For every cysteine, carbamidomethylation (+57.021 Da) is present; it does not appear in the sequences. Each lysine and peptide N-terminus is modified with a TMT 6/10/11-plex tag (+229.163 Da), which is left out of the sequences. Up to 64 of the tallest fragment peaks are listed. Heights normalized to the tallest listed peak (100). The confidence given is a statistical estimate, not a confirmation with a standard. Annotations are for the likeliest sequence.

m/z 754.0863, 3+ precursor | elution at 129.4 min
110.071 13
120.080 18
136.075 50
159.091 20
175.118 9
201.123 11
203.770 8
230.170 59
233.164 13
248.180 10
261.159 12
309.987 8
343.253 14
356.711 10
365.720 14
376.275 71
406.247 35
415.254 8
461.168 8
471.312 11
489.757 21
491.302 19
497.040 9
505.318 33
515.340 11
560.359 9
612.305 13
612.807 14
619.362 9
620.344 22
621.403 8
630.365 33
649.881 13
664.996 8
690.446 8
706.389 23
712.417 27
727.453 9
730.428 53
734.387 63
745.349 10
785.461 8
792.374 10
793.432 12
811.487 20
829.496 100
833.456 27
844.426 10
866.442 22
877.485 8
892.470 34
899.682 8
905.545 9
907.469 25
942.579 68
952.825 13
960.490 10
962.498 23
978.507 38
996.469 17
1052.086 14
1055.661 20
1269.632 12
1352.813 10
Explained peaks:
201.123 internal-TV
230.170 intact tag
343.253 b1
376.275 y1
471.312 b2
505.318 y2
620.344 y3
712.417 b5-H2O
730.428 b5
734.387 y4
811.487 b6-H2O
829.496 b6
833.456 y5
942.579 b7
962.498 y6
1055.661 b8
Best candidate: IQSATVLLNEEVNDEK
Assignment confidence: secure
Not ruled out: nothing close
Calculated monoisotopic mass: 2259.2364 Da | Precursor error: +0.3 ppm | Cleavages seen: 12 of 15 | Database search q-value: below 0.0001

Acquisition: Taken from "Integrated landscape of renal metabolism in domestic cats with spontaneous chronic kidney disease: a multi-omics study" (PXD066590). This sample is of Felis catus origin. Recorded for this sample: material: kidney cortex. The protease used was trypsin. Which instrument? Orbitrap Fusion Lumos.